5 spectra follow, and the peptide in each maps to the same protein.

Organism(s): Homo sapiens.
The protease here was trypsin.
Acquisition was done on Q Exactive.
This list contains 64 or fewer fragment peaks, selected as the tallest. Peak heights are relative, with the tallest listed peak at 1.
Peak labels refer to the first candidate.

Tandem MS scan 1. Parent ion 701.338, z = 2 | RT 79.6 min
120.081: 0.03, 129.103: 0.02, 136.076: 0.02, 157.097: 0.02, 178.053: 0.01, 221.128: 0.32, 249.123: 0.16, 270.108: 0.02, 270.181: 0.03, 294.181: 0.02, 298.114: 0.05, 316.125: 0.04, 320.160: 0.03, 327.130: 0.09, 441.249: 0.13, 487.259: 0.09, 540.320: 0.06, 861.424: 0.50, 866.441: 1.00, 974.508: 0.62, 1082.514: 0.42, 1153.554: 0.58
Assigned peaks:
120.081: imm F
129.103: y1-H2O
221.128: a2
249.123: b2
294.181: y2
320.160: b3
327.130: int(PND)
441.249: y3
540.320: y4
866.441: y7
1082.514: y9
1153.554: y10
Sequences that fit:
- TFASEPNDVFFK | 0.99

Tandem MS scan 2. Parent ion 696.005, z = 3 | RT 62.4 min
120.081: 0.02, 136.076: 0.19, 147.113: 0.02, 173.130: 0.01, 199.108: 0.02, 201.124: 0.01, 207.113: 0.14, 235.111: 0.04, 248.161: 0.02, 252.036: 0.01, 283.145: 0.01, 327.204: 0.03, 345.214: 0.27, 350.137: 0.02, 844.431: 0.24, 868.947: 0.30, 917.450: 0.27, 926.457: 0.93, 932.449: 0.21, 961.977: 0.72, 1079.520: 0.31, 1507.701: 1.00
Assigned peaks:
120.081: imm F
136.076: imm Y
147.113: y1
173.130: int(TV-CO)
199.108: int(PT)
201.124: int(TV)
207.113: a2
235.111: b2
248.161: y2
327.204: y3-H2O
345.214: y3
350.137: b3
844.431: y7
868.947: y14(2+)
917.450: y15-H2O(2+)
926.457: y15(2+)
932.449: b8
961.977: y16(2+)
1079.520: b9
Sequences that fit:
- YADTVRPEFYFNTHPTK | 0.99

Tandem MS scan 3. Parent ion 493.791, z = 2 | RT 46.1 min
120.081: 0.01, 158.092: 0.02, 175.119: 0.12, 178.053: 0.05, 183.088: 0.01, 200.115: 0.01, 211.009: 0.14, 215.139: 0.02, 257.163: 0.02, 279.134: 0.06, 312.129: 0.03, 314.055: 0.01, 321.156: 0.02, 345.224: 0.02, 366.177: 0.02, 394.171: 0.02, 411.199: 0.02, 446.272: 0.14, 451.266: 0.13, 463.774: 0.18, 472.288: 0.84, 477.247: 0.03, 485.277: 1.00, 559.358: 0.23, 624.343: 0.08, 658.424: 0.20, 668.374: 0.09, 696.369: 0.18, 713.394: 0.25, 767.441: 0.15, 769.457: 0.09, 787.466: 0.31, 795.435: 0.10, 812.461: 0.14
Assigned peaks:
158.092: y1-NH3
175.119: y1
200.115: b1
215.139: int(IT)
257.163: y2-NH3
312.129: b2-NH3
345.224: y3
411.199: b3-NH3
446.272: y4
485.277: parent-NH3(2+)
559.358: y5
624.343: b5-H2O
658.424: y6
696.369: b6-NH3
713.394: b6
769.457: y7-H2O
787.466: y7
795.435: b7-NH3
812.461: b7
Sequences that fit:
- [Carbamyl]-REVITAVR | 0.90

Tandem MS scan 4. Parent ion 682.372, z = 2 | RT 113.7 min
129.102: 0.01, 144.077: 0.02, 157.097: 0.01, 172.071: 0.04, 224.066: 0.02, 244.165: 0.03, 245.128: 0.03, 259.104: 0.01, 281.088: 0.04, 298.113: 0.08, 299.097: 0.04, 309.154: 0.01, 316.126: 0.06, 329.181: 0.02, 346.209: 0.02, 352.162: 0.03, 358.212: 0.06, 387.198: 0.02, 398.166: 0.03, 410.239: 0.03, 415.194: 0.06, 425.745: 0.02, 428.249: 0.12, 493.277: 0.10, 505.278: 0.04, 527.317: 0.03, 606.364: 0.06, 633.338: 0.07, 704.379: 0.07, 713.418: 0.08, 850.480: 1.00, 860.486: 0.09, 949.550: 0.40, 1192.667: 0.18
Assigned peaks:
129.102: y1-H2O
144.077: a1
157.097: int(GV)
172.071: b1
245.128: int(PF)
259.104: b2
298.113: b3-H2O
299.097: b3-NH3
316.126: b3
329.181: y3-NH3
346.209: y3
358.212: int(PFI)
387.198: a4
398.166: b4-NH3
415.194: b4
425.745: y7(2+)
493.277: y4
505.278: int(PFIF)
606.364: y5
633.338: int(PFIFQ)
704.379: int(PFIFQA)
850.480: y7
949.550: y8
1192.667: y11
Sequences that fit:
- [Carbamyl]-QSGVVPFIFQAK | 0.90

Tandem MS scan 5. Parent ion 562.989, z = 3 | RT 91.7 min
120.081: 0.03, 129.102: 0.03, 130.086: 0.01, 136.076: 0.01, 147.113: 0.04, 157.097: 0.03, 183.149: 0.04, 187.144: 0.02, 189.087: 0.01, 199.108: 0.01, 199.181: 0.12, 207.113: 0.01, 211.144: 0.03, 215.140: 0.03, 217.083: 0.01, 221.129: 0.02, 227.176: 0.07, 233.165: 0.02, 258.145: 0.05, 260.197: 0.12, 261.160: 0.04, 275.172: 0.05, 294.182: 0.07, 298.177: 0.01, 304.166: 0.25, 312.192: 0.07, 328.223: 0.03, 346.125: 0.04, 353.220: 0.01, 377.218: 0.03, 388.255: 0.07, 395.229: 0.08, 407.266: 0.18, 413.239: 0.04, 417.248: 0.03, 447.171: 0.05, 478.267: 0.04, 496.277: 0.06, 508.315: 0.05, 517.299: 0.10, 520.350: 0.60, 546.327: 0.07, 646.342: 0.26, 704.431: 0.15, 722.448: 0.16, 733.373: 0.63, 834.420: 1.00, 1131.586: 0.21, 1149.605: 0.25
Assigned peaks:
129.102: y1-H2O
130.086: y1-NH3
147.113: y1
183.149: int(PI-CO)
187.144: int(LT-CO)
189.087: int(TS)
199.108: int(TP)
199.181: a2
211.144: int(PI)
215.140: int(LT)
217.083: int(SE)
227.176: b2
258.145: y2-NH3
275.172: y2
294.182: int(LTP-H2O)
312.192: int(LTP)
328.223: b3
346.125: int(SEQ[Deamidated])
388.255: y3
407.266: b4-H2O
413.239: int(TPIT)
447.171: int(TSEQ[Deamidated])
517.299: y4
520.350: b5-H2O
646.342: y5
722.448: b7-H2O
733.373: y6
834.420: y7
1131.586: y10-H2O
1149.605: y10
Sequences that fit:
- LLTPITTLTSEQ[Deamidated]IQK | 0.99

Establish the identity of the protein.
Collagen alpha-3(VI) chain (COL6A3, P12111).